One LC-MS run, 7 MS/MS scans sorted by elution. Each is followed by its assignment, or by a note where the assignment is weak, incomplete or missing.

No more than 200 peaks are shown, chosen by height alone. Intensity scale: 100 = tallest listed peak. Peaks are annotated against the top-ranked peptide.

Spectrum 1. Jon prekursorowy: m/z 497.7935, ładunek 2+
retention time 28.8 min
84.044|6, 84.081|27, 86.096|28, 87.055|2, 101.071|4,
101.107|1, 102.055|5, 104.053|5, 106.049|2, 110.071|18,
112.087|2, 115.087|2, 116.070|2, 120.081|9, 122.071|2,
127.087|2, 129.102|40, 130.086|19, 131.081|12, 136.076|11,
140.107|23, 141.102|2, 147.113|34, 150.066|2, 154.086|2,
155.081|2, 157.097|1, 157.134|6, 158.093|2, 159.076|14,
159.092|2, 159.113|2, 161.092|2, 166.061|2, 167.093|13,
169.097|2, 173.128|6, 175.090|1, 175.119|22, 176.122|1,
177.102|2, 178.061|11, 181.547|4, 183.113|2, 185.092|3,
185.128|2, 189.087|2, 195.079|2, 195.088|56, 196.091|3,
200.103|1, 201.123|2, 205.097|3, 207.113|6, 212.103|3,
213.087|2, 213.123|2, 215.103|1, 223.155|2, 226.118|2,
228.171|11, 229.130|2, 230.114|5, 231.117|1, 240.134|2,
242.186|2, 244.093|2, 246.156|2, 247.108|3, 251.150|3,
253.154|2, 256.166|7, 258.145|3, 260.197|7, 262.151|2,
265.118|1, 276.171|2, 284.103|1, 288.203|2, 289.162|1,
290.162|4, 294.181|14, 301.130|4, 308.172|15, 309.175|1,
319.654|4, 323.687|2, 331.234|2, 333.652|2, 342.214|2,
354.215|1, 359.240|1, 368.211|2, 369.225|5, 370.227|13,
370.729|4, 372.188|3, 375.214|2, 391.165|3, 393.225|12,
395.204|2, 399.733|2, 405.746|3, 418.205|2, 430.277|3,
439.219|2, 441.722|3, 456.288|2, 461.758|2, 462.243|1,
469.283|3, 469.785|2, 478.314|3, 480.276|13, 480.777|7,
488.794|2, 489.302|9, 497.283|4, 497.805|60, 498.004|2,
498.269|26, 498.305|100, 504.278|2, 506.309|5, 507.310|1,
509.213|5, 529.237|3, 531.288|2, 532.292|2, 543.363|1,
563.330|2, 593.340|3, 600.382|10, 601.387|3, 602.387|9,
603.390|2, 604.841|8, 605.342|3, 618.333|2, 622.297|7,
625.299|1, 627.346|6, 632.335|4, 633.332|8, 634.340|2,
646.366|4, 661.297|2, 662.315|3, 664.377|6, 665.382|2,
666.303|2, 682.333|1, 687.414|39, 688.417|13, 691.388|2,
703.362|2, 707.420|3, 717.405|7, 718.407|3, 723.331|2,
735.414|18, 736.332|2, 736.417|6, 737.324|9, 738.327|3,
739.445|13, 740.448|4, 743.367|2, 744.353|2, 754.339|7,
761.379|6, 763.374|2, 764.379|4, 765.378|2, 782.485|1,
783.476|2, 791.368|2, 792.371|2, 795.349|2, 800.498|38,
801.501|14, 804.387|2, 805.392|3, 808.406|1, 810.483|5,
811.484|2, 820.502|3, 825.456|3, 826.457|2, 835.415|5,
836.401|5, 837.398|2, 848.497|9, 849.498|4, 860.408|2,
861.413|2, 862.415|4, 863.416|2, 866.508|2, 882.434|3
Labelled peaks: 175.119 y1 | 359.240 y2 | 430.277 y3 | 543.363 y4 | 600.382 y5 | 687.414 y6 | 800.498 y7 | 469.283 y8++ | 195.088 b2 | 308.172 b3 | 395.204 b4 | 158.093 y1-NH3 | 342.214 y2-NH3 | 782.485 y7-H2O | 783.476 y7-NH3 | 290.162 b3-H2O | 618.333 b7-H2O | 167.093 a2 | 240.134 int(LSG-H2O) | 258.145 int(LSG) | 86.096 Imm-L/I | 110.071 Imm-H | 112.087 Imm-R-NH3 | 176.122 y1 iso1 | 196.091 b2 iso1 | 309.175 b3 iso1 | 469.785 y8++ iso1 | 601.387 y5 iso1 | 688.417 y6 iso1 | 801.501 y7 iso1
Interpretation: GHLSGLAK[Propionyl]R - good, 90%
Modified residues: propionylation on K8; Formula: C43H75N15O12; Order not shown by the fragments: none

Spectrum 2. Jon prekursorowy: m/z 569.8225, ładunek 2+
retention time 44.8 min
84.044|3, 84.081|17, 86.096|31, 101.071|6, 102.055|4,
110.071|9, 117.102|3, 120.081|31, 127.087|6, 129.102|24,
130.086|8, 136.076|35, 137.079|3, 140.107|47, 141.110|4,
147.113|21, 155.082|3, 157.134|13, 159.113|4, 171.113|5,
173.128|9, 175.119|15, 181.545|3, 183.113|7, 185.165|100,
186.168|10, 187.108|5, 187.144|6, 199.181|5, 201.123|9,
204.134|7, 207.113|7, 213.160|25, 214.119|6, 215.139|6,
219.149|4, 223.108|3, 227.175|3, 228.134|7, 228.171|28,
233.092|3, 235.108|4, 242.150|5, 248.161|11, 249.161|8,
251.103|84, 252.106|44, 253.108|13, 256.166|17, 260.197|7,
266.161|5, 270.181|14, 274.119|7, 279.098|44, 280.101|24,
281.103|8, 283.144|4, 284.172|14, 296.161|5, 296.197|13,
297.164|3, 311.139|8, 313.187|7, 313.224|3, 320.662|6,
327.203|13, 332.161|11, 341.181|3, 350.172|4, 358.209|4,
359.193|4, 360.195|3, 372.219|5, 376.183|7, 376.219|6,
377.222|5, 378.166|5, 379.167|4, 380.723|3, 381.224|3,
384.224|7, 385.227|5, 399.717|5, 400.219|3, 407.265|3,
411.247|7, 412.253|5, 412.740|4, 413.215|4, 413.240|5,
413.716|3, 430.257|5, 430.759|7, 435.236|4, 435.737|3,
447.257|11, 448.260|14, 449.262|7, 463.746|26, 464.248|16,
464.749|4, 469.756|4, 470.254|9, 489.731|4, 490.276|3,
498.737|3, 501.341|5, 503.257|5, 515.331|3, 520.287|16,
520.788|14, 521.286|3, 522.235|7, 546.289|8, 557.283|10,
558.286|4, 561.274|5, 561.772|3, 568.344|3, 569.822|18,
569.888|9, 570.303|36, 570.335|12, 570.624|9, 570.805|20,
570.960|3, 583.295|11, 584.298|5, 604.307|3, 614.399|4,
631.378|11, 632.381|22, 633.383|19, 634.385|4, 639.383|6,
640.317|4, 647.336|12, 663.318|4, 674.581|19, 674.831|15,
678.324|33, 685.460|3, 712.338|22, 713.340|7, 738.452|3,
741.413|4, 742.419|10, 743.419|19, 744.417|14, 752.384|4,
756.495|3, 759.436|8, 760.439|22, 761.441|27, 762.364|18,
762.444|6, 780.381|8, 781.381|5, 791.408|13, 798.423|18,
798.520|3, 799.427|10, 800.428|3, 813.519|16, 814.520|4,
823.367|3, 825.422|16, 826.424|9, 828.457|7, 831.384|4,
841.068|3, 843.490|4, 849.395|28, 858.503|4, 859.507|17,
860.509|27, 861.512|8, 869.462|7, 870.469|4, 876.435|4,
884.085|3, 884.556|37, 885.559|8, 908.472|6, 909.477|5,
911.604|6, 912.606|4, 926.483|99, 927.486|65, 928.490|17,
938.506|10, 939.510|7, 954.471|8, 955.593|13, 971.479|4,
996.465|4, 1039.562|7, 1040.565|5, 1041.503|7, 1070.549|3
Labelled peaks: 147.113 y1 | 284.172 y2 | 470.254 y3 | 557.283 y4 | 798.423 y6 | 399.717 y6++ | 869.462 y7 | 435.236 y7++ | 926.483 y8 | 463.746 y8++ | 1039.562 y9 | 520.287 y9++ | 213.160 b2 | 270.181 b3 | 129.102 y1-H2O | 130.086 y1-NH3 | 266.161 y2-H2O | 908.472 y8-H2O | 185.165 a2 | 569.822 precursor++ | 242.150 int(IGA) | 313.187 int(AGK[Propionyl]) | 400.219 int(AGK[Propionyl]S) | 84.081 Imm-K-NH3 | 86.096 Imm-L/I | 110.071 Imm-H | 186.168 a2 iso1 | 435.737 y7++ iso1 | 464.248 y8++ iso1 | 464.749 y8++ iso2 | 520.788 y9++ iso1 | 521.286 y9++ iso2 | 558.286 y4 iso1 | 799.427 y6 iso1 | 800.428 y6 iso2 | 870.469 y7 iso1 | 909.477 y8-H2O iso1 | 927.486 y8 iso1 | 928.490 y8 iso2 | 1040.565 y9 iso1
Interpretation: VIGAGK[Propionyl]SWHK - good, 90%
Modified residues: propionylation on K6; Formula: C53H83N15O13; Order not shown by the fragments: G5-K6

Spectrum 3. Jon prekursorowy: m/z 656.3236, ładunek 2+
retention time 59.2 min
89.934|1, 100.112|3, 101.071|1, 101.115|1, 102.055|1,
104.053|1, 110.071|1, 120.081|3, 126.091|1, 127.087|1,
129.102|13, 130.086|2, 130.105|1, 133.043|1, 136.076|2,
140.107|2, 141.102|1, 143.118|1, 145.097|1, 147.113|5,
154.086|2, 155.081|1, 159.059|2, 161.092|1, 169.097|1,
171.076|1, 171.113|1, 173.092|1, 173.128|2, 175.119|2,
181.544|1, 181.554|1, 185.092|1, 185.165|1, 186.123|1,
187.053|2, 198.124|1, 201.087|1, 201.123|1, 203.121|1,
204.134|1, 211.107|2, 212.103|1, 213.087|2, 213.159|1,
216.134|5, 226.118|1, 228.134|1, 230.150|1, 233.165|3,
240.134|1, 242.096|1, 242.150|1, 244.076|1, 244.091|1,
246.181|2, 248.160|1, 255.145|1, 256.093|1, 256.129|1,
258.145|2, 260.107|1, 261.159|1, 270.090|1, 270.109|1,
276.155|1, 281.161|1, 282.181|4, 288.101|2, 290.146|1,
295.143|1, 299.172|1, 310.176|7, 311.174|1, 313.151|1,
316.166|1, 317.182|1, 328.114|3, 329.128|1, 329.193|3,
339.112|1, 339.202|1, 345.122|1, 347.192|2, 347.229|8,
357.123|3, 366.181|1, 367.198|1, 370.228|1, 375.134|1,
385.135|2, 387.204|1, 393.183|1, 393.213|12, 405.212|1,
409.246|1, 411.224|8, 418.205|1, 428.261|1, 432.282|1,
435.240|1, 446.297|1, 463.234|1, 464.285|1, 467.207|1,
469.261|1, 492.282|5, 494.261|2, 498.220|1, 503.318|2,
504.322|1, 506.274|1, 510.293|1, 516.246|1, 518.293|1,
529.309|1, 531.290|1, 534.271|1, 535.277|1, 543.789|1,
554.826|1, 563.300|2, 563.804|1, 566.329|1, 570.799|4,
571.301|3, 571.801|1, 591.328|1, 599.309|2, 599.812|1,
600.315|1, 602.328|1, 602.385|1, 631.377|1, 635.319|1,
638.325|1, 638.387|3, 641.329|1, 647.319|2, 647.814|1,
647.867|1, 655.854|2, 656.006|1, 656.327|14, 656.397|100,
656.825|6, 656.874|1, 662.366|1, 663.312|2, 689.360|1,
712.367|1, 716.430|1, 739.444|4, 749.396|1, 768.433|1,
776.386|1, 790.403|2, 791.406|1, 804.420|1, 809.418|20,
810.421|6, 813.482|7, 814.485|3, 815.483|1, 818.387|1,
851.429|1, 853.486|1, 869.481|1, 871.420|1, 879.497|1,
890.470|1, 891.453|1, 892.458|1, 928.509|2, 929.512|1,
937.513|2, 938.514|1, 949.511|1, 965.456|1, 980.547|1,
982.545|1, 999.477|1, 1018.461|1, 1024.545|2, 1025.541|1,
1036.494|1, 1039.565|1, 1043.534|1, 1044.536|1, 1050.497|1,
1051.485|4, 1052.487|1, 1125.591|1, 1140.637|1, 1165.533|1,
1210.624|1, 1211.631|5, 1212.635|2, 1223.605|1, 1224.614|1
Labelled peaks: 175.119 y1 | 290.146 y2 | 418.205 y3 | 531.290 y4 | 602.328 y5 | 689.360 y6 | 790.403 y7 | 891.453 y8 | 1051.485 y9 | 261.159 b2 | 233.165 a2 | 647.319 precursor-H2O++ | 101.071 Imm-Q | 120.081 Imm-F | 133.043 Imm-C(cam) | 791.406 y7 iso1 | 892.458 y8 iso1 | 1052.487 y9 iso1
Interpretation: FIC[Carbamidomethyl]TTSAIQN[Deamidated]R - fair, 70%

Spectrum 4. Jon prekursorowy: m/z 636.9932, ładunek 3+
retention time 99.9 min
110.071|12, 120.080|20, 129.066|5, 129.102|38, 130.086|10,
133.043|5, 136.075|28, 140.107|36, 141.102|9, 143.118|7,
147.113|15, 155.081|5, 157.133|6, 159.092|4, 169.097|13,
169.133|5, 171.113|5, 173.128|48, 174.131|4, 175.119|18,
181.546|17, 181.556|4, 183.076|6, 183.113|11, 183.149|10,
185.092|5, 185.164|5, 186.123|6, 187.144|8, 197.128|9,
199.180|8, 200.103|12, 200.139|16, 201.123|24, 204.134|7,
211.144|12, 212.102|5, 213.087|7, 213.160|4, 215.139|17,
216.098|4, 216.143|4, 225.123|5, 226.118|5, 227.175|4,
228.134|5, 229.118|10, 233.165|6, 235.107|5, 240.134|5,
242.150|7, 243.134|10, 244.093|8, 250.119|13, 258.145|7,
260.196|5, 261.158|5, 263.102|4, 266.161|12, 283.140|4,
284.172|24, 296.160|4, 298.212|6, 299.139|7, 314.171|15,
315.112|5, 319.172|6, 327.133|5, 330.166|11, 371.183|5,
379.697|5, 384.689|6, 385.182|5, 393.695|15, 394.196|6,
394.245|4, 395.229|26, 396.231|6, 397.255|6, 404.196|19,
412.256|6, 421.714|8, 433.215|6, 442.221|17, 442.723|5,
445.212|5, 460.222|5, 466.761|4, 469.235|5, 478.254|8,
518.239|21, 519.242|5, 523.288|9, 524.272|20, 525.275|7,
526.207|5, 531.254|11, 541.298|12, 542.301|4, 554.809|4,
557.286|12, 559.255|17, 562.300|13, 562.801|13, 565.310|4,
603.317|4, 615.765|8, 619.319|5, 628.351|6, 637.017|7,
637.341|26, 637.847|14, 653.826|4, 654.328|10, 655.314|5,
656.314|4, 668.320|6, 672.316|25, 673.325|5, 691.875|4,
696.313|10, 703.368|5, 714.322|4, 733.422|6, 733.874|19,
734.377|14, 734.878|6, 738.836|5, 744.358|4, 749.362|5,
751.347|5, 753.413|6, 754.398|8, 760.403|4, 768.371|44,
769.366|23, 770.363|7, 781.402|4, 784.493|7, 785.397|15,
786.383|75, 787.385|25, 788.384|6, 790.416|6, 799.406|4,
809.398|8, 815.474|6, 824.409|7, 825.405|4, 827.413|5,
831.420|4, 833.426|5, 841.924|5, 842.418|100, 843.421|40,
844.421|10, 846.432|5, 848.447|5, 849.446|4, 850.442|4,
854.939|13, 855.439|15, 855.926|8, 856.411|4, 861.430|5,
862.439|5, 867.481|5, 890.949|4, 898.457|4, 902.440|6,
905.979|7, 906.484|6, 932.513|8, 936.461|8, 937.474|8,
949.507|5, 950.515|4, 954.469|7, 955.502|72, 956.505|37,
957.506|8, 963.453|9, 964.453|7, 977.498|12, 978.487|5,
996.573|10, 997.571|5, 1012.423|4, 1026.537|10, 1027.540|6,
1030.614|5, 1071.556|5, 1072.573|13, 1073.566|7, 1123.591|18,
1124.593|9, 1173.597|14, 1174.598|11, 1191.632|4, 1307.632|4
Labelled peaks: none made
Interpretation: no peptide assigned

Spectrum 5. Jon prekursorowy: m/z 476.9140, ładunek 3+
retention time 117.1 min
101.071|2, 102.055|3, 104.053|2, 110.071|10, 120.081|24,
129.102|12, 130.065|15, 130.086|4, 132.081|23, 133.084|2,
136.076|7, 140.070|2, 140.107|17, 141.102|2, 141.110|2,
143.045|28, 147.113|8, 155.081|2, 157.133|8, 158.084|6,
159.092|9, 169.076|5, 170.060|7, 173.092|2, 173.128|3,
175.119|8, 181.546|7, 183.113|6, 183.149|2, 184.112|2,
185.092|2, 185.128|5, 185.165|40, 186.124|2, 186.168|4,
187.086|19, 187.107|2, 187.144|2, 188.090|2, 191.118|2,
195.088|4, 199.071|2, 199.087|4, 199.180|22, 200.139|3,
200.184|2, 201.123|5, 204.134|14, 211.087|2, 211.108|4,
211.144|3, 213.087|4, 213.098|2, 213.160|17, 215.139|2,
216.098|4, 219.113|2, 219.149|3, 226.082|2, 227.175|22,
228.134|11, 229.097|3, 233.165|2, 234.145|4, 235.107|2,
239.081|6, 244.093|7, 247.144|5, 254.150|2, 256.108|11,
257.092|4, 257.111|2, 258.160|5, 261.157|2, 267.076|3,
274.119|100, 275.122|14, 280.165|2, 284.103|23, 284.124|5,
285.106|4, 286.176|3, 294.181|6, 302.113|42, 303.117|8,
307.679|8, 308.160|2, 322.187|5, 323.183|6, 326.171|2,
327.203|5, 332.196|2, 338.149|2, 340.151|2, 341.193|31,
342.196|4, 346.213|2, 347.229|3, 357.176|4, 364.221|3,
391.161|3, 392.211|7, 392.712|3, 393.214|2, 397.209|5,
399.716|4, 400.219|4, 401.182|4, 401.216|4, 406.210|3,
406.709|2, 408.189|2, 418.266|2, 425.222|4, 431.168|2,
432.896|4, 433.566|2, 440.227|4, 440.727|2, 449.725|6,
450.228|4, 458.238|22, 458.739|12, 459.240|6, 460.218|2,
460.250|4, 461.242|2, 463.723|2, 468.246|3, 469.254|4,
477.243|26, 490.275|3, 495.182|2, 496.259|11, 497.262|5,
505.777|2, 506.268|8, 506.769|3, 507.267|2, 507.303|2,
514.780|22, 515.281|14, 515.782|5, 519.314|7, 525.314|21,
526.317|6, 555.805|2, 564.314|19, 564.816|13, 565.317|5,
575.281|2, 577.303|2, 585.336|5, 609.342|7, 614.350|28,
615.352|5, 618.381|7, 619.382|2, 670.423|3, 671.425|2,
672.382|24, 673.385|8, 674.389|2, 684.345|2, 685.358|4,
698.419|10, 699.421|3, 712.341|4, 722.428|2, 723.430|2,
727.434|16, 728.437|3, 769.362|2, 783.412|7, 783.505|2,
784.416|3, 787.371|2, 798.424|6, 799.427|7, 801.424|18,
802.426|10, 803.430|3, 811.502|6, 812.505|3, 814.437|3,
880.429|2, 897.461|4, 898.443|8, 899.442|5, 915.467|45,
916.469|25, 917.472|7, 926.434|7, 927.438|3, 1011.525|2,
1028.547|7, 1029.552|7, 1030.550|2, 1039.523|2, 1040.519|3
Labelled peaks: 147.113 y1 | 204.134 y2 | 341.193 y3 | 525.314 y4 | 672.382 y5 | 801.424 y6 | 401.216 y6++ | 915.467 y7 | 458.238 y7++ | 1028.547 y8 | 514.780 y8++ | 564.314 y9++ | 302.113 b2 | 401.182 b3 | 129.102 y1-H2O | 130.086 y1-NH3 | 186.124 y2-H2O | 187.107 y2-NH3 | 323.183 y3-H2O | 507.303 y4-H2O | 783.412 y6-H2O | 392.211 y6-H2O++ | 897.461 y7-H2O | 898.443 y7-NH3 | 449.725 y7-NH3++ | 1011.525 y8-NH3 | 505.777 y8-H2O++ | 506.268 y8-NH3++ | 555.805 y9-NH3++ | 284.103 b2-H2O | 496.259 b4-H2O | 274.119 a2 | 185.165 int(VL-CO) | 195.088 int(HG) | 200.139 int(LN-CO) | 213.160 int(VL) | 216.098 int(NE-CO) | 226.082 int(NE-H2O) | 228.134 int(LN) | 244.093 int(NE) | 322.187 int(K[Propionyl]H) | 327.203 int(VLN) | 332.196 int(FK[Propionyl]) | 357.176 int(LNE) | 391.161 int(NEF) | 461.242 int(EFK[Propionyl]) | 469.254 int(FK[Propionyl]H) | 575.281 int(NEFK[Propionyl]) | 102.055 Imm-E | 110.071 Imm-H | 120.081 Imm-F | 159.092 Imm-W | 186.168 int(VL-CO) iso1 | 275.122 a2 iso1 | 285.106 b2-H2O iso1 | 303.117 b2 iso1 | 342.196 y3 iso1 | 392.712 y6-H2O++ iso1 | 393.214 y6-H2O++ iso2 | 450.228 y7-NH3++ iso1 | 458.739 y7++ iso1 | 459.240 y7++ iso2 | 497.262 b4-H2O iso1 | 506.769 y8-NH3++ iso1 | 507.267 y8-NH3++ iso2 | 515.281 y8++ iso1 | 515.782 y8++ iso2 | 526.317 y4 iso1 | 564.816 y9++ iso1 | 565.317 y9++ iso2 | 673.385 y5 iso1 | 674.389 y5 iso2 | 784.416 y6-H2O iso1 | 802.426 y6 iso1 | 803.430 y6 iso2 | 899.442 y7-NH3 iso1 | 916.469 y7 iso1 | 917.472 y7 iso2 | 1029.552 y8 iso1 | 1030.550 y8 iso2
Interpretation: DWVLNEFK[Propionyl]HGK - good, 90%
Modified residues: propionylation on K8; Formula: C67H97N17O18; Order not shown by the fragments: D1-W2

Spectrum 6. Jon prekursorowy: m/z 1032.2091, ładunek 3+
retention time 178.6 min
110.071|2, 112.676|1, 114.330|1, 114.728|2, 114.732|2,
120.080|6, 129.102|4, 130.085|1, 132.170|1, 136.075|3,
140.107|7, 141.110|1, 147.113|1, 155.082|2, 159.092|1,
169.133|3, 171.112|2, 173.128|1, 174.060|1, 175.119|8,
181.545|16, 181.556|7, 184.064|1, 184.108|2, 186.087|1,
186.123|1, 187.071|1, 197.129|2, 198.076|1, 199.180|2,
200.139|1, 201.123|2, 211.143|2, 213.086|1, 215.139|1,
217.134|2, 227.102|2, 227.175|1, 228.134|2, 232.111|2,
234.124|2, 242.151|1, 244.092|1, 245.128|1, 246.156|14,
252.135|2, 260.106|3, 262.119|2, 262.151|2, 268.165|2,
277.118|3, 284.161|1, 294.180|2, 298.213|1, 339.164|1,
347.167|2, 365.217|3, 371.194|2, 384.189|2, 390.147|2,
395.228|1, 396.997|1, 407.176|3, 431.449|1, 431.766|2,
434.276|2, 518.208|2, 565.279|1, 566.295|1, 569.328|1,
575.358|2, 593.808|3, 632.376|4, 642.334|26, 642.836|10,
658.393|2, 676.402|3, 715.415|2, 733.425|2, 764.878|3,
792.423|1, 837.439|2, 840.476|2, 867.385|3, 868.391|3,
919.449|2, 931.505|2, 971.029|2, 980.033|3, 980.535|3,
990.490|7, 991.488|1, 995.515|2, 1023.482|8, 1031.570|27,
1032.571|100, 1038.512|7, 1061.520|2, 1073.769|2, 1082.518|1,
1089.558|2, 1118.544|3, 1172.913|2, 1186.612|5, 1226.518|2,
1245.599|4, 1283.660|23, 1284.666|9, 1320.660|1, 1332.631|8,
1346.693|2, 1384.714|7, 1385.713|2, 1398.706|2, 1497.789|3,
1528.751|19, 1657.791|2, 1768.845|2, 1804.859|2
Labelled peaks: 175.119 y1 | 246.156 y2 | 245.128 y4++ | 919.449 y8 | 990.490 y9 | 1089.558 y10 | 1186.612 y11 | 593.808 y11++ | 1283.660 y12 | 642.334 y12++ | 1384.714 y13 | 1497.789 y14 | 931.505 y18++ | 980.033 y19++ | 262.119 b2 | 971.029 y19-H2O++ | 1061.520 b11-H2O | 1118.544 b12-H2O | 234.124 a2 | 252.135 int(GPP) | 268.165 int(LGP) | 294.180 int(PPV) | 365.217 int(LGPP) | 395.228 int(TPPV) | 575.358 int(PPPGLL) | 120.080 Imm-F | 642.836 y12++ iso1 | 980.535 y19++ iso1 | 991.488 y9 iso1 | 1284.666 y12 iso1 | 1385.713 y13 iso1
Interpretation: NFSGTASTSLLGPPPGLLTPPVATELSQN[Deamidated]AR - good, 90%
Modified residues: deamidation on N29; Formula: C136H220N36O46; Order not shown by the fragments: N1-F2, S3-G12, P14-L17, T24-S27, Q28-N29

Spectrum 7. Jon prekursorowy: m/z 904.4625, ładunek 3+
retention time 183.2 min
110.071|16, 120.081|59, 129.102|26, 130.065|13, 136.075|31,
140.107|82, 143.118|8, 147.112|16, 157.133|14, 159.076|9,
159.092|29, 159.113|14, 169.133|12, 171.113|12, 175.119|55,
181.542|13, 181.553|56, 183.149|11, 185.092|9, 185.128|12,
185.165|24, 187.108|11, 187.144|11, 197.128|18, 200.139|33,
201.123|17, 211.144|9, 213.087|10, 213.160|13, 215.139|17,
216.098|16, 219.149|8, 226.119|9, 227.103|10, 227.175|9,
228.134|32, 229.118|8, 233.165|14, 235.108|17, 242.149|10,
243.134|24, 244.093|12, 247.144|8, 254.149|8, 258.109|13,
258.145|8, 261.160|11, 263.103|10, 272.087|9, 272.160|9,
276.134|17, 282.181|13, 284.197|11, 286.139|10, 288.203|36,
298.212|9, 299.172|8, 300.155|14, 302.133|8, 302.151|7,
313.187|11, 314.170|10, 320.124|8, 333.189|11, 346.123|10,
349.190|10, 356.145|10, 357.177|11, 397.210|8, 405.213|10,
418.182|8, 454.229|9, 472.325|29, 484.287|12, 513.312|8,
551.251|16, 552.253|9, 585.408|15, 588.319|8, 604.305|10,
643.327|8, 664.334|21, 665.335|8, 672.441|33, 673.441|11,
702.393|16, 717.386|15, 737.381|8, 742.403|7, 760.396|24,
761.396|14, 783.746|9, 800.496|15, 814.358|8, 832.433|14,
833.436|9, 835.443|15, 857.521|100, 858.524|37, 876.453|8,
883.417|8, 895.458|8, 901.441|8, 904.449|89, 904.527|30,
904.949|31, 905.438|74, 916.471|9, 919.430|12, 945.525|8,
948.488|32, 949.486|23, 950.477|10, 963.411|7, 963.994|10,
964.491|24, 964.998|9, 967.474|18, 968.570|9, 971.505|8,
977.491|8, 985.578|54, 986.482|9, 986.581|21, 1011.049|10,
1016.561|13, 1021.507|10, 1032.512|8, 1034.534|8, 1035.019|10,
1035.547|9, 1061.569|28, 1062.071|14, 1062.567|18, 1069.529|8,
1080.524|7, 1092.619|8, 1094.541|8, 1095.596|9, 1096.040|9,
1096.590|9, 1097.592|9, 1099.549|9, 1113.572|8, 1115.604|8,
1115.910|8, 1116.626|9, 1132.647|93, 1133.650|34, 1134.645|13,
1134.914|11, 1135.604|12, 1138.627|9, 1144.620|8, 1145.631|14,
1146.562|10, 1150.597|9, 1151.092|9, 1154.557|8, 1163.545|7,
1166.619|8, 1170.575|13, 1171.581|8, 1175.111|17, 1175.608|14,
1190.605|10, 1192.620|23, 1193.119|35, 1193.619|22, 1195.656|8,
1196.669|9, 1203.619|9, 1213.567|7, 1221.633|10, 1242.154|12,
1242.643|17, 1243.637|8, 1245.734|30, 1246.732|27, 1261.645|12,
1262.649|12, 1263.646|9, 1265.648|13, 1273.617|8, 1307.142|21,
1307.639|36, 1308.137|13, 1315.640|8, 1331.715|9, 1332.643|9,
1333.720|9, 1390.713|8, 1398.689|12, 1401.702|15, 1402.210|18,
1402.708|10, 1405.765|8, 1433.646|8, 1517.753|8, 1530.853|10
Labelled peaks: 175.119 y1 | 288.203 y2 | 472.325 y3 | 585.408 y4 | 672.441 y5 | 800.496 y6 | 857.521 y7 | 985.578 y8 | 1132.647 y9 | 1245.734 y10 | 1530.853 y13 | 187.108 b2 | 302.133 b3 | 963.411 b9 | 484.287 y8-H2O++ | 814.358 b8-H2O | 159.113 a2 | 284.197 int(GII) | 286.139 int(DGI) | 320.124 int(FDG) | 346.123 int(DET) | 120.081 Imm-F | 673.441 y5 iso1 | 858.524 y7 iso1 | 986.581 y8 iso1 | 1133.650 y9 iso1 | 1134.645 y9 iso2 | 1246.732 y10 iso1
Interpretation: SVDETTQAMAFDGIIFQGQSLK[Propionyl]IR - good, 90%
Modified residues: propionylation on K22; Formula: C119H191N31O39S; Order not shown by the fragments: S1-V2, E4-M9, A10-F11, D12-I14

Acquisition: Organisms in this study: Escherichia coli and Homo sapiens. The study tests whether pre-fixing cells with 4% formaldehyde, optionally followed by Triton X-100 permeabilization, preserves cell structure and improves in situ protein labeling and crosslinking for crosslinking mass spectrometry. These runs are monovalent NHS-ester labeling experiments in A549 lung carcinoma cells, comparing live cells with formaldehyde-fixed and fixed plus permeabilized cells, to measure the percent of the proteome labeled. The sample: strain: A549; material: cells; treatment: 4% formaldehyde fixation; dose: 1 mM labeling reagent; time: 30 min labeling; medium: Ham's F-12K with 10% FBS. Proteolysis was carried out with trypsin. Precursors were fragmented using HCD; instrument: Orbitrap Eclipse.